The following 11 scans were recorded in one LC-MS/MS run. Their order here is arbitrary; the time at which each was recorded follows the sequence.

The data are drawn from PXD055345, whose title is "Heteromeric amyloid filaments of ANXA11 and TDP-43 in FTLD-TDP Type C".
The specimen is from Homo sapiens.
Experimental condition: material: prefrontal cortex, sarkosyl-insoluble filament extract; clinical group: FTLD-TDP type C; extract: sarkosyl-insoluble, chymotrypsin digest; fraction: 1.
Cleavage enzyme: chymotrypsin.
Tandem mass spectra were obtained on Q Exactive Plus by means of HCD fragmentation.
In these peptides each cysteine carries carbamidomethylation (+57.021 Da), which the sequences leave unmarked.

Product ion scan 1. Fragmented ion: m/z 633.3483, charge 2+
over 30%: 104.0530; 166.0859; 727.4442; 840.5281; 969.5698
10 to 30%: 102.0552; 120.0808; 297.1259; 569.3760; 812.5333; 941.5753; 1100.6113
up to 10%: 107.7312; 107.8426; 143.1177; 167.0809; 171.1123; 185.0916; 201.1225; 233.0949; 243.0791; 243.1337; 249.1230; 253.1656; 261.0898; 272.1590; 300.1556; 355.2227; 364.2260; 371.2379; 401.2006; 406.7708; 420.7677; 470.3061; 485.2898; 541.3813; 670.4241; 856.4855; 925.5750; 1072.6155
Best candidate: IRTVVTGIEMF
Match probability: 0.99
Interpreted peaks: b9 969.5698, imm. M 104.0530, y1 166.0859, b7 727.4442, b8 840.5281, imm. F 120.0808, y2 297.1259, a9 941.5753, a8 812.5333, b10 1100.6113, b5 569.3760, imm. E 102.0552, b6 670.4241, EM-CO internal 233.0949, a10 1072.6155, EM internal 261.0898, a5 541.3813, GI internal 171.1123, GI-CO internal 143.1177, b7^2+ 364.2260, IE internal 243.1337, TGIE internal 401.2006, b4 470.3061, b7-H2O^2+ 355.2227, b8^2+ 420.7677, GIE internal 300.1556, EM-H2O internal 243.0791, b2-NH3 253.1656, b3 371.2379, TGI internal 272.1590, TV internal 201.1225, b9^2+ 485.2898
Eluted at 94.2 min

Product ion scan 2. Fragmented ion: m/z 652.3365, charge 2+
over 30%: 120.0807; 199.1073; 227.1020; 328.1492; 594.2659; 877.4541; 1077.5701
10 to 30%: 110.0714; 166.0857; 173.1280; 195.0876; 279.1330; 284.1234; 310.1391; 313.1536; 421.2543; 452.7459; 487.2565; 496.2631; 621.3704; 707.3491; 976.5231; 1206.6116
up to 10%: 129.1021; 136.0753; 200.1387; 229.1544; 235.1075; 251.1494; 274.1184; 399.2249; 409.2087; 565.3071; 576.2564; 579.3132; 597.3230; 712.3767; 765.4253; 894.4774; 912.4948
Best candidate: PETVGLIHGSFF
Match probability: 0.99
Interpreted peaks: b2 227.1020, a2 199.1073, y5 594.2659, imm. F 120.0807, b3 328.1492, y8 877.4541, y10 1077.5701, imm. H 110.0714, b3-H2O 310.1391, y1 166.0857, y6 707.3491, y9 976.5231, y2 313.1536, b10-H2O^2+ 487.2565, y11 1206.6116, HG internal 195.0876, GLIH internal 421.2543, b10^2+ 496.2631, b9^2+ 452.7459, b4-H2O 409.2087, b6 597.3230, y5-H2O 576.2564, b6-H2O 579.3132, SF internal 235.1075, IH internal 251.1494
Eluted at 95.2 min

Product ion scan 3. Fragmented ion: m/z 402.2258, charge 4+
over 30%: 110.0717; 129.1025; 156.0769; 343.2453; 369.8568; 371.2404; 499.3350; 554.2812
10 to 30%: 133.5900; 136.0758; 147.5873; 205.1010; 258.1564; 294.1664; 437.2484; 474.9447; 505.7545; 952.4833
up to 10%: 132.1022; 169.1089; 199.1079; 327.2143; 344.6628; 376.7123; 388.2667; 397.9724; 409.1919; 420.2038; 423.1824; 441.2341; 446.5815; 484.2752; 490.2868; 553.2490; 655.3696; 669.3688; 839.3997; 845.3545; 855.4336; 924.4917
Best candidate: RTLKPEEQRQALH
Match probability: 0.99
Interpreted peaks: y1 156.0769, imm. H 110.0717, y9^2+ 554.2812, b3 371.2404, y9^3+ 369.8568, a3 343.2453, b4 499.3350, y8^2+ 505.7545, b2 258.1564, y7^2+ 441.2341, y6^2+ 376.7123, precursor-NH3^4+ 397.9724, b11^2+ 669.3688, b11^3+ 446.5815, b12^3+ 484.2752
Eluted at 14.4 min

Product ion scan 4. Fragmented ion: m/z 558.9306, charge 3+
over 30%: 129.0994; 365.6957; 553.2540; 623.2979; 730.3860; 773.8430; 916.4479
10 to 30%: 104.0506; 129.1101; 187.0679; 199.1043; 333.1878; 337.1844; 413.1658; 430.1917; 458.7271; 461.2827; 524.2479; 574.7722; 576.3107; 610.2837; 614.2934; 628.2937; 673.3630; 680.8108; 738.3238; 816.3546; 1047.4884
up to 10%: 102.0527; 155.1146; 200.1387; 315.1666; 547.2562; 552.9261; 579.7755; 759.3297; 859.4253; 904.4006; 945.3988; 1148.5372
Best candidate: KADDPTMGEGPDKARS
Match probability: 0.99
Interpreted peaks: y12^2+ 623.2979, y7^2+ 365.6957, y7 730.3860, y15^2+ 773.8430, y9 916.4479, precursor-NH3^3+ 553.2540, b4 430.1917, y14^2+ 738.3238, y6 673.3630, b6 628.2937, y4 461.2827, y6^2+ 337.1844, y9^2+ 458.7271, y10^2+ 524.2479, imm. M 104.0506, y13^2+ 680.8108, y10 1047.4884, y3 333.1878, y5 576.3107, b4-NH3 413.1658, b8 816.3546, y11^2+ 574.7722, b6-H2O 610.2837, y12-H2O^2+ 614.2934, y8 859.4253, b7 759.3297, b3 315.1666, b9 945.3988, precursor-H2O^3+ 552.9261, y11 1148.5372, b2 200.1387
Eluted at 15.6 min

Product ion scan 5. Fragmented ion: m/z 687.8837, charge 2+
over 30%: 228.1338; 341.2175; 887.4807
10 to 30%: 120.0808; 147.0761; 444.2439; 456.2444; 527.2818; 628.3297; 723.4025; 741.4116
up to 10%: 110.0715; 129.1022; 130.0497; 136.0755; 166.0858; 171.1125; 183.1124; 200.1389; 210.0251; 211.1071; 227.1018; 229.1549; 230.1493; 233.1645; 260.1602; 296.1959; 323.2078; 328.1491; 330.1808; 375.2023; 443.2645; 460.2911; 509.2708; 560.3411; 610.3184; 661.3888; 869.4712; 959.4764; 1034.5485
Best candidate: INLFPETKATIQ
Match probability: 0.99
Interpreted peaks: b2 228.1338, b3 341.2175, y8 887.4807, y1 147.0761, imm. F 120.0808, PETK internal 456.2444, PETKAT internal 628.3297, PETKA internal 527.2818, y8^2+ 444.2439, y9 1034.5485, NLF internal 375.2023, y1-NH3 130.0497, a2 200.1389, b2-NH3 211.1071, y6 661.3888, PET internal 328.1491, TK internal 230.1493, y8-H2O 869.4712, y5 560.3411, PE internal 227.1018, y2 260.1602, b3-H2O 323.2078
Eluted at 85.5 min

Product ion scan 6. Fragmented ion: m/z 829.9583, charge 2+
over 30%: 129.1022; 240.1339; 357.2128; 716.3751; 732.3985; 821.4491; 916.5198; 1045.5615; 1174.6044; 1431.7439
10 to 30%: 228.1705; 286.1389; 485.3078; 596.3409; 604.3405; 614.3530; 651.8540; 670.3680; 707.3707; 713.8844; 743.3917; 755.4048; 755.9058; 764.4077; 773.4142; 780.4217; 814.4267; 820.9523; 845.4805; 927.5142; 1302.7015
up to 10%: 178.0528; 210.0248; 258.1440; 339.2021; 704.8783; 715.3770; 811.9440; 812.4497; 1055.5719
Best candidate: VKEKEEAIQRQSTL
Match probability: 0.99
Interpreted peaks: y10 1174.6044, precursor-NH3^2+ 821.4491, y9 1045.5615, KE-H2O internal 240.1339, y6 732.3985, y8 916.5198, y12 1431.7439, y12^2+ 716.3751, b3 357.2128, b2 228.1705, b13^2+ 764.4077, y11 1302.7015, y7 845.4805, precursor-H2O^2+ 820.9523, y13^2+ 780.4217, y5 604.3405, y11^2+ 651.8540, b12^2+ 713.8844, b5-H2O 596.3409, b8 927.5142, b11^2+ 670.3680, b13-H2O^2+ 13C 755.9058, b4 485.3078, b6 743.3917, y12-H2O^2+ 707.3707, b5 614.3530, b7 814.4267, b13-H2O^2+ 755.4048, b9 1055.5719, y6-NH3 715.3770, KE internal 258.1440, b3-H2O 339.2021, b12-H2O^2+ 704.8783
Eluted at 21.7 min

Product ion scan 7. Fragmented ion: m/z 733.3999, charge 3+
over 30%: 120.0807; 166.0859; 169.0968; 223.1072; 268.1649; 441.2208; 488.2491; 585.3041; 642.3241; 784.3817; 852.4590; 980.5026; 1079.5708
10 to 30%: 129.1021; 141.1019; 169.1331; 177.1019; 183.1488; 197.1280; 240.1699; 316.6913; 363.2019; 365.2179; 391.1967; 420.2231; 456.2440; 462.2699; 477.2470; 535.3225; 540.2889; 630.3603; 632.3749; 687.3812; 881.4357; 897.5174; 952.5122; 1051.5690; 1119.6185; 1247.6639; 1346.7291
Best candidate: KASPSPTDPVVPAVPIGPPPAGF
Match probability: 0.99
Interpreted peaks: b11 1079.5708, b10 980.5026, y6 585.3041, PA internal 169.0968, y9 852.4590, y5 488.2491, VPA internal 268.1649, b8 784.3817, y7 642.3241, y1 166.0859, imm. F 120.0807, y2 223.1072, b9^2+ 441.2208, PAVP internal 365.2179, PAVPIG internal 535.3225, b14 1346.7291, y4 391.1967, y12 1119.6185, PA-CO internal 141.1019, PPPAG internal 420.2231, PPPA internal 363.2019, b9 881.4357, b11^2+ 540.2889, PV internal 197.1280, a10 952.5122, PIGPP internal 462.2699, a11 1051.5690, b13 1247.6639, PV-CO internal 169.1331
Eluted at 95.5 min

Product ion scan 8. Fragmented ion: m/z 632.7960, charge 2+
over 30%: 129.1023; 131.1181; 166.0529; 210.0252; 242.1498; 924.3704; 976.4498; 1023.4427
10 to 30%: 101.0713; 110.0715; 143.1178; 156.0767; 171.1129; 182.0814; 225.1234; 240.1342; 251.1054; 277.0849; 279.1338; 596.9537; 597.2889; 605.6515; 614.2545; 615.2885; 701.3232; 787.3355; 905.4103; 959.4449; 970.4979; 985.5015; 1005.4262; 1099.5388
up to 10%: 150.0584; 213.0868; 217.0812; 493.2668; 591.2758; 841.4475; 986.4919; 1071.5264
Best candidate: LQVSRQEEEM[Oxidation]
Match probability: 0.99
Interpreted peaks: b2 242.1498, y8 1023.4427, y1 166.0529, y7 924.3704, b8 970.4979, b9 1099.5388, y8-CH4SO 959.4449, b2-NH3 225.1234, imm. Q 101.0713, y2-H2O 277.0849, y8-H2O 1005.4262, b7 841.4475
Eluted at 19.1 min

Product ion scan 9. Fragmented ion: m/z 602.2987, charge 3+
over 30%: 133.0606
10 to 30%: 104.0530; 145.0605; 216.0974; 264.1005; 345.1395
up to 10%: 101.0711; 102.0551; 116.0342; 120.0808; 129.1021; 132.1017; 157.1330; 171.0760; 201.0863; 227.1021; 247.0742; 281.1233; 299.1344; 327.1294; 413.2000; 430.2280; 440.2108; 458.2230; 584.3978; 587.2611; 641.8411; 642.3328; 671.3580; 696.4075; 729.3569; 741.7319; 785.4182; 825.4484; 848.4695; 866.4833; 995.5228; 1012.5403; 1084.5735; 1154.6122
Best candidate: SGAELEGLVRAAQSTAMN
Match probability: 0.99
Interpreted peaks: y1 133.0606, imm. M 104.0530, y2 264.1005, b4 345.1395, b3 216.0974, b2 145.0605, b5 458.2230, b12 1154.6122, y2-NH3 247.0742, AE internal 201.0863, b13^2+ 641.8411, imm. Q 101.0711, b6 587.2611, b4-H2O 327.1294, a5 430.2280, b10 1012.5403, y1-NH3 116.0342, b5-H2O 440.2108, imm. E 102.0551
Eluted at 91.9 min

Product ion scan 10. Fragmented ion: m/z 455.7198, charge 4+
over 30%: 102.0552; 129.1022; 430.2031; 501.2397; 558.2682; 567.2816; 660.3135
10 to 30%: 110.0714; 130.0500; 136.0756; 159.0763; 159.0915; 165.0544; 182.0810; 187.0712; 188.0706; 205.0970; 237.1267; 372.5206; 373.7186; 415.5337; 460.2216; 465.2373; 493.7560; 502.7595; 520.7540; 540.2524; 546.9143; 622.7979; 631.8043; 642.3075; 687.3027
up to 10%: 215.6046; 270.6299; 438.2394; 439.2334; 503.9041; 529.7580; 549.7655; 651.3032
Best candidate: TRGDAGEEEEKREKW
Match probability: 0.99
Interpreted peaks: b4 430.2031, y8^2+ 567.2816, imm. E 102.0552, y10^2+ 660.3135, b5 501.2397, y9^2+ 631.8043, imm. W 159.0915, y9-H2O^2+ 622.7979, y7-H2O^2+ 493.7560, DA internal 187.0712, y7^2+ 502.7595, DA-CO internal 159.0763, b7 687.3027, b6-H2O 540.2524, y5^2+ 373.7186, y1 205.0970, y6^2+ 438.2394, b6-H2O^2+ 270.6299, y10-H2O^2+ 651.3032, b4^2+ 215.6046
Eluted at 16.7 min

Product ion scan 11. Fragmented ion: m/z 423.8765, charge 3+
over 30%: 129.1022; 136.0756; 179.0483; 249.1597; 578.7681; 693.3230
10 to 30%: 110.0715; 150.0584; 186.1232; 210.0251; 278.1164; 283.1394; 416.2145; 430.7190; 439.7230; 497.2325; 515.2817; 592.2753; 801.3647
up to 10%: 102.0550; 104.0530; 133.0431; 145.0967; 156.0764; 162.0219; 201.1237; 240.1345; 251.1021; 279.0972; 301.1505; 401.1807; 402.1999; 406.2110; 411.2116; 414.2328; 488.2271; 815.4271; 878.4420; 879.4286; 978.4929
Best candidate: IYDGKTGEKVC
Match probability: 0.99
Interpreted peaks: imm. Y 136.0756, y1 179.0483, y10^2+ 578.7681, y6 693.3230, a2 249.1597, y9^2+ 497.2325, y8^2+ 439.7230, GK internal 186.1232, y5 592.2753, y2 278.1164, y8-H2O^2+ 430.7190, KTGE internal 416.2145, y3 406.2110, YD internal 279.0972, GEKV internal 414.2328, imm. C(cam) 133.0431, y7^2+ 411.2116, imm. E 102.0550, y8 878.4420, DGKT internal 402.1999, DGK internal 301.1505, YD-CO internal 251.1021, y9-H2O^2+ 488.2271
Eluted at 18.1 min